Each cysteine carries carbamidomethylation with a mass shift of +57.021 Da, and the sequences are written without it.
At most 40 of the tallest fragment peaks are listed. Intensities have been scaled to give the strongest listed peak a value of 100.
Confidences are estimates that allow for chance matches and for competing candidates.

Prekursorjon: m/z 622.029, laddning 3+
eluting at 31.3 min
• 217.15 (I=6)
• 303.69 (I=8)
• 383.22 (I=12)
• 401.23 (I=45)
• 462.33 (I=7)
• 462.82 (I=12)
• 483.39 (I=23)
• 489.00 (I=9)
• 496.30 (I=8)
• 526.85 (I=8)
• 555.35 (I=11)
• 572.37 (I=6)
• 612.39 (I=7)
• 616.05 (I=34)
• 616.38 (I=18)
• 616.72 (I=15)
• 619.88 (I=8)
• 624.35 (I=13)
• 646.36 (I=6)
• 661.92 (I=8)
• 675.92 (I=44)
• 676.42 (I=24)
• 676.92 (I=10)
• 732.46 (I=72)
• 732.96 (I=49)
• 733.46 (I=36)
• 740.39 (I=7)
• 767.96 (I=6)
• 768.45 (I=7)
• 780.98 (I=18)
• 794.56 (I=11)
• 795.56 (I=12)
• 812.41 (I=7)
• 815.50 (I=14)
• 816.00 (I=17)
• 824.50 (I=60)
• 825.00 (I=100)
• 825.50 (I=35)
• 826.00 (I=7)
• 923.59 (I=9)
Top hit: KKIIPTLEEGLQLPSPT
Confidence: confident
Runners-up: none
Modified residues: none
Monoisotopic mass: 1863.0717 Da
Intensity explained: 49%
Bonds covered: 9 of 16
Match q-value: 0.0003
Protein match: Heterogeneous nuclear ribonucleoprotein K (HNRNPK, P61978)
Residues: 102-118
Protein's organism: Homo sapiens
Cleavage: one end was not made by the enzyme
Stretches of unproven order: K1-I4, P5-L7, L11-Q12, P16-T17
Marked peaks:
m/z 217.15: y(2)+
m/z 401.23: y(4)+
m/z 812.41: y(8)+
m/z 483.39: b(4)+
m/z 794.56: b(7)+
m/z 923.59: b(8)+
m/z 555.35: b(10)++
m/z 675.92: b(12)++
m/z 732.46: b(13)++
m/z 489.00: b(13)+++
m/z 780.98: b(14)++
m/z 824.50: b(15)++
m/z 383.22: y(4)-H2O+
m/z 496.30: y(5)-H2O+
m/z 624.35: y(6)-H2O+
m/z 815.50: b(15)-H2O++
m/z 616.05: precursor-H2O+++

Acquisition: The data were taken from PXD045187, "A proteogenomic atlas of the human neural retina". The origin of the sample is Homo sapiens. Retina homogenised, reduced/alkylated, in-solution digestion with trypsin, chymotrypsin or LysC+AspN; Evosep One C18 (30 samples/day), timsTOF Pro 2, positive mode dda-PASEF. Conditions of this sample: material: neural retina; clinical group: healthy (no visual impairment). Protein cleavage by chymotrypsin. Note that the instrument was timsTOF Pro 2. Expect fragment mass errors of up to 0.5 m/z.